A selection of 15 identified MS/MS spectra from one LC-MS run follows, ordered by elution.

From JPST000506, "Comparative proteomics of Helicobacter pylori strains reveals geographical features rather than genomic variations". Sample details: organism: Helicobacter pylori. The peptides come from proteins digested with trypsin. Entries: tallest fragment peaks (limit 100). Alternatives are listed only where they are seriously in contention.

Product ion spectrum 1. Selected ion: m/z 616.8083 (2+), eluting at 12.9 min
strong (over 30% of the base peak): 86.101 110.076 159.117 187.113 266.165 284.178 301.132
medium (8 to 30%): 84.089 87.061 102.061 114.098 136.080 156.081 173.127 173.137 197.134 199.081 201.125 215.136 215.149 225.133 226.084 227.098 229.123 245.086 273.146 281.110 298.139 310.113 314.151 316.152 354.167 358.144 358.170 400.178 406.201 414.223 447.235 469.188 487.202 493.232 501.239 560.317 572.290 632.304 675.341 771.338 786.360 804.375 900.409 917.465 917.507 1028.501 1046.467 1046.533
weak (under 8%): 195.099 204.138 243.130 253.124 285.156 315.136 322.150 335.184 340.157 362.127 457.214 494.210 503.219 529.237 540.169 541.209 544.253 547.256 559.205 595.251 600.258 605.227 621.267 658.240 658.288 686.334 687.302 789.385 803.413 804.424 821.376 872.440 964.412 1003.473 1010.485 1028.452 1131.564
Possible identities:
- SVELEDLYHK (almost certain)
Theoretical neutral mass: 1231.6085 Da; Precursor error: -5.2 ppm; Share of listed intensity explained: 34%; Bond coverage: 7 of 9; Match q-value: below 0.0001; Observed mass: 1231.602 Da
Fragment matches: 284.178 y(2) +HK, 447.235 y(3) +Y, 560.317 y(4) +L, 675.341 y(5) +D, 804.375 y(6) +E, 917.465 y(7) +L, 1046.533 y(8) +E, 187.113 b(2) +SV, 316.152 b(3) +E, 786.360 b(7), 266.165 y(2)-H2O, 1028.501 y(8)-H2O, 298.139 b(3)-H2O, 159.117 a(2), 487.202 internal ELED, 529.237 internal DLYH

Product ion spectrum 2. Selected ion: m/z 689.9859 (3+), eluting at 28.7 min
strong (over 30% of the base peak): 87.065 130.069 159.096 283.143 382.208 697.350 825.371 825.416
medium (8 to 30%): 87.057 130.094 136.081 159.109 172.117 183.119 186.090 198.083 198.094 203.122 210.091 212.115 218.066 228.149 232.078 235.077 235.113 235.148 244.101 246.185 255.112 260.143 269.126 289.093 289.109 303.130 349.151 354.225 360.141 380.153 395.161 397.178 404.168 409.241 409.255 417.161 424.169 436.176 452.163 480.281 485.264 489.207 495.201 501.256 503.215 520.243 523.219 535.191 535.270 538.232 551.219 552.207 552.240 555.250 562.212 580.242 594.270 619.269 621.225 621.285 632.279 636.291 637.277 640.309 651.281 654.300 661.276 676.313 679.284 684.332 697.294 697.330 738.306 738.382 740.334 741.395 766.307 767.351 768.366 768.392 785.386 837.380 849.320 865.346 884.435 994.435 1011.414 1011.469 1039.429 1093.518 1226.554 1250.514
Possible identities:
- GTNPGQVTSNTWGAGC[+57.0215]AYVK (almost certain)
Theoretical neutral mass: 2066.9480 Da; Precursor error: -5.9 ppm; Share of listed intensity explained: 25%; Bond coverage: 8 of 19; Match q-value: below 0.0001; Observed mass: 2066.936 Da
Fragment matches: 409.241 y(3) +YVK, 480.281 y(4) +A, 640.309 y(5) +C[+57.0215], 697.330 y(6) +G, 768.366 y(7) +A, 1011.469 y(9) +WG, 1226.554 y(11) +NT, 555.250 b(6), 994.435 y(9)-NH3, 255.112 b(3)-H2O, 186.090 internal GAG, 269.126 internal NPG, 283.143 internal PGQ, 289.093 internal AGC[+57.0215], 303.130 internal TSN, 382.208 internal PGQV, 397.178 internal NPGQ, 452.163 internal GC[+57.0215]AY, 489.207 internal SNTW, 87.057 immonium N

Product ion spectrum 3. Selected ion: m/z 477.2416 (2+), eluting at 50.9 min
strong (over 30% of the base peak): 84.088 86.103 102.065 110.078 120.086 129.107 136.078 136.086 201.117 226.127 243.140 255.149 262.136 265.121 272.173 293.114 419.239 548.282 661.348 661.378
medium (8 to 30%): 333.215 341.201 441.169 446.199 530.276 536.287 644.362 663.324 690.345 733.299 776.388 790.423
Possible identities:
- YELEFPR (almost certain)
Theoretical neutral mass: 952.4654 Da; Precursor error: +3.4 ppm; Share of listed intensity explained: 40%; Bond coverage: 5 of 6; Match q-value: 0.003; Taxon: Helicobacter pylori; Observed mass: 952.469 Da
Fragment matches: 272.173 y(2) +PR, 419.239 y(3) +F, 548.282 y(4) +E, 661.378 y(5) +L, 790.423 y(6) +E, 293.114 b(2) +YE, 255.149 y(2)-NH3, 530.276 y(4)-H2O, 644.362 y(5)-NH3, 265.121 a(2), 136.078 immonium Y

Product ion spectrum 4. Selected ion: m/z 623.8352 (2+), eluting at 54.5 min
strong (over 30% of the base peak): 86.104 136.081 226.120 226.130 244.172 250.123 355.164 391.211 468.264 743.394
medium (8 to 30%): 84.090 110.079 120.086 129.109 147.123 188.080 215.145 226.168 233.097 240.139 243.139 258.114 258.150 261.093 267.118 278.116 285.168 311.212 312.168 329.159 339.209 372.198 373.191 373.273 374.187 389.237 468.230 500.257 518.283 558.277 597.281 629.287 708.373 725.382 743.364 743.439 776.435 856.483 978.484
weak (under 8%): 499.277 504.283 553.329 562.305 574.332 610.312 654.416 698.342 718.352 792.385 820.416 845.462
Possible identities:
- NYLIPQELEK (almost certain)
Theoretical neutral mass: 1245.6605 Da; Precursor error: -3.7 ppm; Share of listed intensity explained: 35%; Bond coverage: 5 of 9; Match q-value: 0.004; Taxon: Helicobacter pylori; Observed mass: 1245.656 Da
Fragment matches: 389.237 y(3) +LEK, 518.283 y(4) +E, 743.394 y(6) +PQ, 372.198 y(6)^2, 856.483 y(7) +I, 278.116 b(2) +NY, 391.211 b(3) +L, 504.283 b(4) +I, 258.150 y(2)-H2O, 725.382 y(6)-H2O, 261.093 b(2)-NH3, 373.191 b(3)-H2O, 250.123 a(2), 339.209 internal IPQ, 355.164 internal PQE, 597.281 internal PQELE

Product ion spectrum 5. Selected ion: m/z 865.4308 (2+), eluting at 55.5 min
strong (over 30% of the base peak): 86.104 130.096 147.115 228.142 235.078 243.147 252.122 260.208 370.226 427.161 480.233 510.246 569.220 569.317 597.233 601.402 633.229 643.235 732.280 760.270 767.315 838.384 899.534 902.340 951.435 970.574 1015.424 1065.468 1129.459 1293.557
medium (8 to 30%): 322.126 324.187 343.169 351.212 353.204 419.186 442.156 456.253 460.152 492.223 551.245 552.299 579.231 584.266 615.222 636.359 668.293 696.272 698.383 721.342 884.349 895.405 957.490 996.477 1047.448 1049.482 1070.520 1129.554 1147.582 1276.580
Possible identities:
- SM[+15.9949]SSDHVAALNVELLK (highly likely)
Theoretical neutral mass: 1728.8716 Da; Precursor error: -14.2 ppm; Share of listed intensity explained: 35%; Bond coverage: 7 of 15; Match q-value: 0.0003; Observed mass: 1728.847 Da
Fragment matches: 147.115 y(1) +K, 899.534 y(8), 970.574 y(9) +A, 235.078 b(2) +SM[+15.9949], 760.270 b(7), 902.340 b(9) +AA, 1015.424 b(10) +L, 1129.459 b(11) +N, 698.383 y(6)-NH3, 460.152 b(5)-CH4SO, 696.272 b(7)-CH4SO, 767.315 b(8)-CH4SO, 884.349 b(9)-H2O, 951.435 b(10)-CH4SO, 1065.468 b(11)-CH4SO, 732.280 a(7)

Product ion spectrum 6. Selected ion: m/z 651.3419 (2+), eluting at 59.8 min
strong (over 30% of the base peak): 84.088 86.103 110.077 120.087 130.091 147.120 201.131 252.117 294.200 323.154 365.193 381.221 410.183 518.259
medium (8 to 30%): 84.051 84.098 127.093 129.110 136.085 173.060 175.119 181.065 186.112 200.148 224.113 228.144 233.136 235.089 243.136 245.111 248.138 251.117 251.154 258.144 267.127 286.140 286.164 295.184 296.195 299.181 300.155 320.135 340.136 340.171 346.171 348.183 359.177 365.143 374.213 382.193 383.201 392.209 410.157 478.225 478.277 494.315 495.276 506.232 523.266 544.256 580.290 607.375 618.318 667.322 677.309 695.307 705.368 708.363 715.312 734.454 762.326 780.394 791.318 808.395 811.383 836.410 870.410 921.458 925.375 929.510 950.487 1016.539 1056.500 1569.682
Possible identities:
- DGLSANHILSFK (almost certain)
Theoretical neutral mass: 1300.6776 Da; Precursor error: -6.4 ppm; Share of listed intensity explained: 18%; Bond coverage: 6 of 11; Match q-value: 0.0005; Taxon: Helicobacter pylori; Observed mass: 1300.669 Da
Fragment matches: 381.221 y(3) +SFK, 494.315 y(4) +L, 607.375 y(5) +I, 929.510 y(8) +ANH, 1016.539 y(9) +S, 173.060 b(2) +DG, 286.140 b(3) +L, 695.307 b(7), 808.395 b(8) +I, 921.458 b(9) +L, 130.091 y(1)-NH3, 677.309 b(7)-H2O, 258.144 a(3), 667.322 a(7), 780.394 a(8)

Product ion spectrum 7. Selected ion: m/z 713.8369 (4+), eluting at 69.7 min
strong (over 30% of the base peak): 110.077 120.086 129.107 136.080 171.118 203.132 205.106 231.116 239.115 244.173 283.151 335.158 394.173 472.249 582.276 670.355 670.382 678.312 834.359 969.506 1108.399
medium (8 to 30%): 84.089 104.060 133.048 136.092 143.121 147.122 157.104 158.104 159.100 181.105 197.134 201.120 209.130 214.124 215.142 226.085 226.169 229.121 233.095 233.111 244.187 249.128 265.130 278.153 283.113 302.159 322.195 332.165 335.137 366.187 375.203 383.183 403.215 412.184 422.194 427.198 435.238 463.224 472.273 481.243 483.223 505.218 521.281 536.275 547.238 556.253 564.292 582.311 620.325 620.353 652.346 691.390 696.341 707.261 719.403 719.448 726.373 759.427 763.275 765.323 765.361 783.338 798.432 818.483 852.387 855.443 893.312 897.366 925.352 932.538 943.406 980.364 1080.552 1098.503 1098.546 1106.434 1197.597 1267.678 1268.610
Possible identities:
- EITHTNSC[+57.0215]YFTMVAVENGKPTPMPK (almost certain)
Theoretical neutral mass: 2851.3343 Da; Precursor error: -5.5 ppm; Share of listed intensity explained: 32%; Bond coverage: 16 of 24; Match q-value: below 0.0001; Taxon: Helicobacter pylori; Observed mass: 2851.318 Da
Fragment matches: 244.173 y(2) +PK, 375.203 y(3) +M, 472.249 y(4) +P, 670.355 y(6) +PT, 798.432 y(7) +K, 855.443 y(8) +G, 969.506 y(9) +N, 1098.546 y(10) +E, 1197.597 y(11) +V, 1268.610 y(12) +A, 481.243 b(4), 582.276 b(5) +T, 696.341 b(6) +N, 783.338 b(7) +S, 943.406 b(8) +C[+57.0215], 1106.434 b(9) +Y, 556.253 y(5)-NH3, 278.153 y(5)-H2O^2, 652.346 y(6)-H2O, 1080.552 y(10)-H2O, 463.224 b(4)-H2O, 564.292 b(5)-H2O, 678.312 b(6)-H2O, 765.361 b(7)-H2O, 383.183 b(7)-H2O^2, 925.352 b(8)-H2O, 215.142 a(2), 394.173 internal YFT-H2O, 412.184 internal YFT, 427.198 internal PTPM

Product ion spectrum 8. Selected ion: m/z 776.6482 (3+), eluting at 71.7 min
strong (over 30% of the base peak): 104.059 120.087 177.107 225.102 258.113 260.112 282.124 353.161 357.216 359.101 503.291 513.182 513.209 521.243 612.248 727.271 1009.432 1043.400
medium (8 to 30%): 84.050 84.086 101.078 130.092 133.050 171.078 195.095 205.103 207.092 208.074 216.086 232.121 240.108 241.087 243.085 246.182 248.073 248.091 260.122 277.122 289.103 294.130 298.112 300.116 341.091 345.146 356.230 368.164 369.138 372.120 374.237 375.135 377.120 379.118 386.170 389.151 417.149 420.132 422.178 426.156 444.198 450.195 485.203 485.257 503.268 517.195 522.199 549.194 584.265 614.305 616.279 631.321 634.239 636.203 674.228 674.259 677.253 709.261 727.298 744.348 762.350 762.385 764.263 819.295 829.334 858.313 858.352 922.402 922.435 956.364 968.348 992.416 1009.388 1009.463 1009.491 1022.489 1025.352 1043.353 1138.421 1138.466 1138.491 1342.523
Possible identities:
- SHGAC[+57.0215]VDMQGFESC[+57.0215]MQEQVK (almost certain)
Theoretical neutral mass: 2326.9439 Da; Precursor error: -9.1 ppm; Share of listed intensity explained: 44%; Bond coverage: 17 of 19; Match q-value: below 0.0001; Taxon: Helicobacter pylori; Observed mass: 2326.923 Da
Fragment matches: 246.182 y(2) +VK, 374.237 y(3) +Q, 503.291 y(4) +E, 631.321 y(5) +Q, 762.385 y(6) +M, 922.402 y(7) +C[+57.0215], 1009.432 y(8) +S, 1138.491 y(9) +E, 1342.523 y(11) +GF, 225.102 b(2) +SH, 282.124 b(3) +G, 353.161 b(4) +A, 513.182 b(5) +C[+57.0215], 612.248 b(6) +V, 727.271 b(7) +D, 858.313 b(8) +M, 1043.400 b(10) +QG, 522.199 b(10)^2, 356.230 y(3)-H2O, 357.216 y(3)-NH3, 485.257 y(4)-H2O, 614.305 y(5)-NH3, 744.348 y(6)-H2O, 992.416 y(8)-NH3, 727.298 y(12)-NH3^2, 207.092 b(2)-H2O, 248.091 b(5)-H2O^2, 709.261 b(7)-H2O, 968.348 b(9)-H2O, 1025.352 b(10)-H2O, 513.209 b(10)-H2O^2, 375.135 internal C[+57.0215]VD, 389.151 internal MQE, 420.132 internal C[+57.0215]MQ, 426.156 internal HGAC[+57.0215], 517.195 internal MQEQ

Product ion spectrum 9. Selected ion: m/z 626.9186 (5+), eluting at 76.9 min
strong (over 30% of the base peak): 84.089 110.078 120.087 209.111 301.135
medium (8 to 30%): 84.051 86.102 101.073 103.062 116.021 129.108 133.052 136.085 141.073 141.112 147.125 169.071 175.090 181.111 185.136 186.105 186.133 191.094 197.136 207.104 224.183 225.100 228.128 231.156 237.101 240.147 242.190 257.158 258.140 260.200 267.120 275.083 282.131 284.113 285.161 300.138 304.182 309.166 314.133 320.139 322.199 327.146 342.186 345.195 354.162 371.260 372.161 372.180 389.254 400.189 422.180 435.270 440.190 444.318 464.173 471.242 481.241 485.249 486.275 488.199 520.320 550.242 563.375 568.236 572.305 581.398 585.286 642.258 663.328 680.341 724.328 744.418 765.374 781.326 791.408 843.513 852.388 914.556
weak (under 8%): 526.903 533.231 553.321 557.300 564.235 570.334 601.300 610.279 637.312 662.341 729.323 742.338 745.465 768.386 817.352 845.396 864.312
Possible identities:
- KLFNC[+57.0215]QFANVQAHSGSQANNAVYHALLK (highly likely)
Theoretical neutral mass: 3129.5567 Da; Precursor error: -0.0 ppm; Share of listed intensity explained: 15%; Bond coverage: 11 of 27; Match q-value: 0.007; Taxon: Helicobacter pylori; Observed mass: 3129.557 Da
Fragment matches: 260.200 y(2) +LK, 444.318 y(4) +AL, 581.398 y(5) +H, 744.418 y(6) +Y, 843.513 y(7) +V, 914.556 y(8) +A, 601.300 y(27)^5, 242.190 b(2) +KL, 389.254 b(3) +F, 663.328 b(5) +NC[+57.0215], 791.408 b(6) +Q, 224.183 b(2)-H2O, 371.260 b(3)-H2O, 186.133 b(3)-H2O^2, 486.275 b(4)-NH3, 101.073 immonium Q

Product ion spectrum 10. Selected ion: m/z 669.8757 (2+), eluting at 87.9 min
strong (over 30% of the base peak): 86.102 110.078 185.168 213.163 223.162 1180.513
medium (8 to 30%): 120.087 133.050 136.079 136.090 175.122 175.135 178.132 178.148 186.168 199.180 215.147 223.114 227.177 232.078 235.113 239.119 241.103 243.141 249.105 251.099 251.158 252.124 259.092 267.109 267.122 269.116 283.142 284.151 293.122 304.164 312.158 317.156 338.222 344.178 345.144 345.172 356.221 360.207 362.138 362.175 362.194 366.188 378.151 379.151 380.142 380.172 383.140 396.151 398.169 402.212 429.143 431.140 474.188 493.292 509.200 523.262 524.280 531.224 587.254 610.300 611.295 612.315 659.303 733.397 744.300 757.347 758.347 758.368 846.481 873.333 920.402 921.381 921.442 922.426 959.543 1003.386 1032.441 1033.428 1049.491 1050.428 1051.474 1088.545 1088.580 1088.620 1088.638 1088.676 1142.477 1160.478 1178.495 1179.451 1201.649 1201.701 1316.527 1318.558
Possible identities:
- HIEIIVSQMLR (highly likely)
Theoretical neutral mass: 1337.7489 Da; Precursor error: -9.0 ppm; Share of listed intensity explained: 12%; Bond coverage: 6 of 10; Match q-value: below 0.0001; Taxon: Helicobacter pylori; Observed mass: 1337.737 Da
Fragment matches: 175.122 y(1) +R, 733.397 y(6), 846.481 y(7) +I, 959.543 y(8) +I, 1088.620 y(9) +E, 1201.701 y(10) +I, 251.158 b(2) +HI, 493.292 b(4) +EI, 402.212 y(3)-NH3, 362.175 b(3)-H2O, 223.162 a(2)

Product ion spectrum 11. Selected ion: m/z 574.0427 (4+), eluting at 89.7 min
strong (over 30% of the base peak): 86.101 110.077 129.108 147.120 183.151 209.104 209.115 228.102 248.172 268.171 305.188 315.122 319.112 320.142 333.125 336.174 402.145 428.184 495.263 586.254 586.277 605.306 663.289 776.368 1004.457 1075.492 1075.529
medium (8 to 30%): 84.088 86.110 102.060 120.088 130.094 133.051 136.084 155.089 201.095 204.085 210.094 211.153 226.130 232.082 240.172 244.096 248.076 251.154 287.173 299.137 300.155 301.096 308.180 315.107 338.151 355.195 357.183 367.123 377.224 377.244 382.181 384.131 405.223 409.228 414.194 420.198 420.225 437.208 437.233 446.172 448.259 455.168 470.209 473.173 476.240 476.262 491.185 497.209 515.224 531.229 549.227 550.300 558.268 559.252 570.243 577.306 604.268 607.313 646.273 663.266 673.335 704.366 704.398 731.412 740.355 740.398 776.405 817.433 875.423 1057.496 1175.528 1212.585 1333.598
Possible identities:
- ASC[+57.0215]ATLPLPGIHAEVLNEDGTK (almost certain)
Theoretical neutral mass: 2292.1420 Da; Precursor error: -0.1 ppm; Share of listed intensity explained: 25%; Bond coverage: 13 of 21; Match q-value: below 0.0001; Taxon: Helicobacter pylori; Observed mass: 2292.142 Da
Fragment matches: 305.188 y(3) +GTK, 420.198 y(4) +D, 549.227 y(5) +E, 663.289 y(6) +N, 776.368 y(7) +L, 875.423 y(8) +V, 1004.457 y(9) +E, 1075.529 y(10) +A, 1212.585 y(11) +H, 740.355 y(14)^2 +PGI, 319.112 b(3) +ASC[+57.0215], 491.185 b(5) +AT, 604.268 b(6) +L, 287.173 y(3)-H2O, 531.229 y(5)-H2O, 646.273 y(6)-NH3, 1057.496 y(10)-H2O, 301.096 b(3)-H2O, 473.173 b(5)-H2O, 586.277 b(6)-H2O, 300.155 internal AEV, 405.223 internal PGIH, 437.208 internal HAEV, 476.262 internal PGIHA

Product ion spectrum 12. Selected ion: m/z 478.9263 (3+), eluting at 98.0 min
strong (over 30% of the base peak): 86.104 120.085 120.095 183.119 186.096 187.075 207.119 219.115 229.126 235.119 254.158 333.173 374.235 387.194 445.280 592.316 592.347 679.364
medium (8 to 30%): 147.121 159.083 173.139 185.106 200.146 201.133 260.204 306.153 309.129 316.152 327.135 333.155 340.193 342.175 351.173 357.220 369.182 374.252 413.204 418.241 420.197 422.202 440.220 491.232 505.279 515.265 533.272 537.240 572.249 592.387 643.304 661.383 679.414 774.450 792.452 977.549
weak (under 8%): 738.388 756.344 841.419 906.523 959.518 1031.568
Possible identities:
- ASLDAANLSFANIK (almost certain)
Theoretical neutral mass: 1433.7514 Da; Precursor error: +3.9 ppm; Share of listed intensity explained: 36%; Bond coverage: 10 of 13; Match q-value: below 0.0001; Observed mass: 1433.757 Da
Fragment matches: 260.204 y(2) +IK, 374.235 y(3) +N, 445.280 y(4) +A, 592.347 y(5) +F, 679.364 y(6) +S, 340.193 y(6)^2, 792.452 y(7) +L, 906.523 y(8) +N, 977.549 y(9) +A, 159.083 b(2) +AS, 387.194 b(4) +LD, 643.304 b(7) +AAN, 357.220 y(3)-NH3, 661.383 y(6)-H2O, 774.450 y(7)-H2O, 959.518 y(9)-H2O, 1031.568 y(10)-NH3, 254.158 b(3)-H2O, 369.182 b(4)-H2O, 440.220 b(5)-H2O, 738.388 b(8)-H2O, 316.152 internal SLD, 333.155 internal FAN

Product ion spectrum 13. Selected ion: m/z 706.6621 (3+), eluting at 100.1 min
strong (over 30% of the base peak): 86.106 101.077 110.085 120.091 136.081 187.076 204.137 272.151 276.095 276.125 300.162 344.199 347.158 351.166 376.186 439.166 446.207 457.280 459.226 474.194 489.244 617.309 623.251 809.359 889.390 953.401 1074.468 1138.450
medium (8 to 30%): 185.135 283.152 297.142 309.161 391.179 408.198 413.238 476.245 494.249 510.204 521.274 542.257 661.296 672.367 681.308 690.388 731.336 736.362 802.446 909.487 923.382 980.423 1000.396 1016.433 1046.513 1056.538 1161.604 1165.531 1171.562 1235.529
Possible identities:
- M[+15.9949]QYALLFPGQGSQC[+57.0215]IGM[+15.9949]GK (almost certain)
Theoretical neutral mass: 2116.9744 Da; Precursor error: -4.7 ppm; Share of listed intensity explained: 33%; Bond coverage: 13 of 18; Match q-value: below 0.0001; Observed mass: 2116.964 Da
Fragment matches: 204.137 y(2) +GK, 351.166 y(3) +M[+15.9949], 408.198 y(4) +G, 521.274 y(5) +I, 681.308 y(6) +C[+57.0215], 809.359 y(7) +Q, 953.401 y(9) +GS, 1138.450 y(11) +GQ, 1235.529 y(12) +P, 276.095 b(2) +M[+15.9949]Q, 439.166 b(3) +Y, 510.204 b(4) +A, 736.362 b(6) +LL, 1165.531 b(10), 391.179 y(4)-NH3, 457.280 y(5)-CH4SO, 617.309 y(6)-CH4SO, 446.207 b(4)-CH4SO, 672.367 b(6)-CH4SO, 476.245 internal QYAL

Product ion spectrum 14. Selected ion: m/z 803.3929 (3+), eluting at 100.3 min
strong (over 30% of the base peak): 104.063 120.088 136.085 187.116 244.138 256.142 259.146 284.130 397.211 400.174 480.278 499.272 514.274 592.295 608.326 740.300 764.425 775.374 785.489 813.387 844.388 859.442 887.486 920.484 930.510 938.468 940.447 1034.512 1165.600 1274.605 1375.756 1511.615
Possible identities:
- SVGLINSQSDNGAMNGVGVQLGYK (highly likely)
Theoretical neutral mass: 2407.1802 Da; Precursor error: -9.7 ppm; Share of listed intensity explained: 21%; Bond coverage: 6 of 23; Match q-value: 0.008; Taxon: Helicobacter pylori; Observed mass: 2407.157 Da
Fragment matches: 480.278 y(4), 608.326 y(5) +Q, 764.425 y(7) +GV, 920.484 y(9) +GV, 1165.600 y(11) +MN, 244.138 b(3) +SVG

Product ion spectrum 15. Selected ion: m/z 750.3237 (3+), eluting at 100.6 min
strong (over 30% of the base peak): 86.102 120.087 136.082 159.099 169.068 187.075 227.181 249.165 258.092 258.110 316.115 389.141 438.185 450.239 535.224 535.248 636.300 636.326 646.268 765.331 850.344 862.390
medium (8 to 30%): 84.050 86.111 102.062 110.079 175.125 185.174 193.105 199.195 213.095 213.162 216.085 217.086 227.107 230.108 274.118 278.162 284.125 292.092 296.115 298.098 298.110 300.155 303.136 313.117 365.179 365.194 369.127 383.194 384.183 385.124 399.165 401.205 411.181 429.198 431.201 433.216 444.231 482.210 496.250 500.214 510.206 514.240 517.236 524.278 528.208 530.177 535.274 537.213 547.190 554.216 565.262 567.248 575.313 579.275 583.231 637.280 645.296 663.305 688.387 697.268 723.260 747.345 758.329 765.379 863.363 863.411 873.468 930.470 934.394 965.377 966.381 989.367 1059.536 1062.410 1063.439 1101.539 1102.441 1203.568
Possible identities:
- EGEILVTDNTDPDWEPC[+57.0215]MK (almost certain)
Theoretical neutral mass: 2247.9664 Da; Precursor error: -7.6 ppm; Share of listed intensity explained: 25%; Bond coverage: 9 of 18; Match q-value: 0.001; Taxon: Helicobacter pylori; Observed mass: 2247.949 Da
Fragment matches: 278.162 y(2) +MK, 438.185 y(3) +C[+57.0215], 535.248 y(4) +P, 850.344 y(6) +WE, 965.377 y(7) +D, 1062.410 y(8) +P, 645.296 y(16)^3, 187.075 b(2) +EG, 316.115 b(3) +E, 429.198 b(4) +I, 646.268 y(5)-H2O, 169.068 b(2)-H2O, 298.098 b(3)-H2O, 411.181 b(4)-H2O, 524.278 b(5)-H2O, 401.205 a(4), 300.155 internal GEI, 399.165 internal PDW, 528.208 internal PDWE